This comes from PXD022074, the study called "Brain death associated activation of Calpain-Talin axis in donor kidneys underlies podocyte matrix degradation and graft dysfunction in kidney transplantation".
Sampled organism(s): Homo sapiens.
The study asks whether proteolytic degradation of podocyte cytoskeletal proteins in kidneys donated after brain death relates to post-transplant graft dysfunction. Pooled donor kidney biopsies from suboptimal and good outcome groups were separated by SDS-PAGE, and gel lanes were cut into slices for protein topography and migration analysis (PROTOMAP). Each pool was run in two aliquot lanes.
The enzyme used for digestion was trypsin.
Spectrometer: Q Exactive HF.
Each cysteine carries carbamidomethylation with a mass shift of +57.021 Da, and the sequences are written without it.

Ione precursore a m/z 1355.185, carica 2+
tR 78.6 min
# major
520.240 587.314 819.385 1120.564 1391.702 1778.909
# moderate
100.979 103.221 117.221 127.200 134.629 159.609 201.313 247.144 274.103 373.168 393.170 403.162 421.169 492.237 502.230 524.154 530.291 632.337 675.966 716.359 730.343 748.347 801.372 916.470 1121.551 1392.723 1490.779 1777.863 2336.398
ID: SADFVVEAIGTEVGTLGFSIEGPSQAK, very strong, 99%
PTMs: none; Molecular formula: C120H189N29O42; Intensity explained: 66%; Source protein: Filamin-C (FLNC, Q14315); Location: 589-615
Peak annotations:
- int FV, 247.14
- b3, 274.10
- b4-18, 403.16
- b4, 421.17
- b5-18, 502.23
- b5, 520.24
- y5, 530.29
- y6, 587.31
- y7, 716.36
- b7-18, 730.34
- b7, 748.35
- b8-18, 801.37
- b8, 819.39
- y9, 916.47
- y11, 1120.56
- y14, 1391.70
- y15, 1490.78